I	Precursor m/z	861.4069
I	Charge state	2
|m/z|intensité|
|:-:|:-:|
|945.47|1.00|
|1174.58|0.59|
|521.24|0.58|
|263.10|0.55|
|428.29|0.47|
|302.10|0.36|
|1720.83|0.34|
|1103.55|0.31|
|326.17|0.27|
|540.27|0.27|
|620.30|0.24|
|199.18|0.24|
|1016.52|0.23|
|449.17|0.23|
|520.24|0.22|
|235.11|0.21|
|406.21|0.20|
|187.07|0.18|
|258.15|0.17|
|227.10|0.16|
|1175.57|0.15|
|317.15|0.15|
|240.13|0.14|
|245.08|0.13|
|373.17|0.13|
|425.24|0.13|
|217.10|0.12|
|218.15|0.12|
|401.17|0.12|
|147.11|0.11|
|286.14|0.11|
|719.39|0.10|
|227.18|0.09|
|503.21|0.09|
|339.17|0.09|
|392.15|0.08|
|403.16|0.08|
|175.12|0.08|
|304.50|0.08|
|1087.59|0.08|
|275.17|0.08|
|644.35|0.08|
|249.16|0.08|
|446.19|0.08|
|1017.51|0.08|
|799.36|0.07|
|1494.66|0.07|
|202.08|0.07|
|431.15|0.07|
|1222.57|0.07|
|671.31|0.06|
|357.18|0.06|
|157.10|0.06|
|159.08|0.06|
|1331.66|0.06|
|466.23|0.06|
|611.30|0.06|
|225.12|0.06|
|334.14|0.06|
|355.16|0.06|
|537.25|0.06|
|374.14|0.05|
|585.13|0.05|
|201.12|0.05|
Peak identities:
ion	m/z
y1 +K	147.11
y2 +Q	275.17
y3 +M	406.21
y4 +D	521.24
y5 +V	620.30
y6 +V	719.39
y8 +PE	945.47
y9 +A	1016.52
y10 +S	1103.55
y11 +A	1174.58
b2 +FD	263.10
b3 +E	392.15
b4 +G	449.17
y2-NH3	258.15
b3-H2O	374.14
b4-H2O	431.15
a2	235.11
internal GV	157.10
internal AS	159.08
internal EG	187.07
internal PE	227.10
internal DE	245.08
internal EGV	286.14
internal DEG	302.10
internal PEV	326.17
internal EGVA	357.18
internal DEGV	401.17
internal PEVV	425.24
internal PEVVD	540.27
internal PEVVDM	671.31
Putative peptide: FDEGVASAPEVVDMQK [0.99]
Formula: C74H116N18O27S
Monoisotopic mass: 1720.7978 Da
Precursor mass error: +0.8 ppm
Bonds covered: 13 of 15
Order not fixed by the main ion series: F1-D2, P9-E10

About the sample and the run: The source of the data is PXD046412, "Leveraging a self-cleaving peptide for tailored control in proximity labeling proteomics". The analysed material came from Homo sapiens. Experimental condition: material: cells; extract: streptavidin pull-down of biotinylated proteins. Digested with trypsin. These spectra were measured on Q Exactive HF. Note that fragments of known charge are reported as if singly charged.